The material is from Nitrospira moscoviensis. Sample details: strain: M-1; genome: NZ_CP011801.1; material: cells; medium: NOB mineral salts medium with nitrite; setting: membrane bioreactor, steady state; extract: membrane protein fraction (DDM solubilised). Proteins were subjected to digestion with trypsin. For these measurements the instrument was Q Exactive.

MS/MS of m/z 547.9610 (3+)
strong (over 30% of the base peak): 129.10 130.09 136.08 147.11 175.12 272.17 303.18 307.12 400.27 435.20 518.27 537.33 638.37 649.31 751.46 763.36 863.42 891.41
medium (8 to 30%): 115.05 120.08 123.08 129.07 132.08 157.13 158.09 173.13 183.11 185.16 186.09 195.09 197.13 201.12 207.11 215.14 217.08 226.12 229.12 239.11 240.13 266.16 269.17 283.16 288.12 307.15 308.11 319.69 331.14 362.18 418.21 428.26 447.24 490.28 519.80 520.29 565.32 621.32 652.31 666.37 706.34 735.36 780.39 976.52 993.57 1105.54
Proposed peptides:
  (fo)-RYVAMGGQITHKPR | more likely than not
Observed mass: 1640.861 Da
Assignments: 175.12 y1; 272.17 y2; 400.27 y3; 537.33 y4; 269.17 y4++; 638.37 y5; 319.69 y5++; 751.46 y6; 993.57 y9; 447.24 b3; 518.27 b4; 649.31 b5; 706.34 b6; 763.36 b7; 891.41 b8; 1105.54 b10; 158.09 y1-NH3; 520.29 y4-NH3; 331.14 b2-NH3; 490.28 a4; 735.36 a7; 863.42 a8; 115.05 internal GG; 186.09 internal GQ; 197.13 internal IT-H2O; 215.14 internal IT; 239.11 internal TH; 266.16 internal HK; 136.08 immonium Y